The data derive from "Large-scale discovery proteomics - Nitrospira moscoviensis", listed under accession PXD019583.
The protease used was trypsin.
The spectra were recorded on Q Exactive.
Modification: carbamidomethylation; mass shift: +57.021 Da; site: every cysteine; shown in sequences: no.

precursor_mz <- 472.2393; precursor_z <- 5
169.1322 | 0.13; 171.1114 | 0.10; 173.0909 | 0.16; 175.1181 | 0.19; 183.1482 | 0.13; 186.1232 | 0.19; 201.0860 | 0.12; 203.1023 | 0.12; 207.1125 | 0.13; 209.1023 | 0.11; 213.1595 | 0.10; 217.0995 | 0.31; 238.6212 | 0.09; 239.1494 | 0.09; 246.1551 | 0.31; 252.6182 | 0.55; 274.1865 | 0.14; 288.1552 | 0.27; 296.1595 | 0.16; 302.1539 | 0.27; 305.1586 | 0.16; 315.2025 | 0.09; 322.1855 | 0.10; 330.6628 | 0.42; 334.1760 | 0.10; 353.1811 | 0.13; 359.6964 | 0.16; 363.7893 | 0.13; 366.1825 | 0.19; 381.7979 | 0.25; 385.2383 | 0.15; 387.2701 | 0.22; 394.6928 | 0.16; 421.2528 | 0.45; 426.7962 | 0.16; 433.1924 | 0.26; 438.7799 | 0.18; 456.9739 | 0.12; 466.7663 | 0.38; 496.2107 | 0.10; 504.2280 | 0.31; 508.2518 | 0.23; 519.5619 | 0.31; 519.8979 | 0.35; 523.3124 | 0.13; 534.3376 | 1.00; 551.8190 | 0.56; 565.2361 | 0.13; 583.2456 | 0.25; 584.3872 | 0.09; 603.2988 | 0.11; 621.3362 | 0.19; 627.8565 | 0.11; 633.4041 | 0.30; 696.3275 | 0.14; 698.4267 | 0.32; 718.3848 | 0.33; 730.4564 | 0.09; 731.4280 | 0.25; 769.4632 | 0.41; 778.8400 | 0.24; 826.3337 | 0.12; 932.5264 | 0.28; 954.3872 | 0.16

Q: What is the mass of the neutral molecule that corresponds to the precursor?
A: Evaluating 5 × (m/z − 1.00728) gives 2356.160 Da.

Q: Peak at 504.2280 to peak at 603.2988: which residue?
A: The peaks are 99.0708 apart, matching valine (V) with residue mass 99.0684.

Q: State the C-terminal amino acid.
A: F, that is, phenylalanine.

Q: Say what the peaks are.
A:
ion	m/z
y2 +RF	322.19
y3 +V	421.25
y4 +L	534.34
y5 +V	633.40
y6 +P	730.46
y10++	551.82
b2 +HA	209.10
b4 +SH	433.19
b4++	217.10
b5 +A	504.23
b5++	252.62
b6 +V	603.30
b6++	302.15
b7++ +G	330.66
b8++ +A	366.18
b9++ +G	394.69
b17++	778.84
b17+++	519.56
y2-NH3	305.16
int AV	171.11
int VL	213.16
b17+++ isotope	519.90

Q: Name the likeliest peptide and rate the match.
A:
#1 HASHAVGAGSADGHSVDAPVLVRF (confidence 0.99)
Another precursor seems to contribute: HTASGELPLFDAR/3 at m/z 471.91, with y1 175.12, y2 246.16, y4 508.25, b6 583.25, y5 621.34, b7 696.33, y6 718.38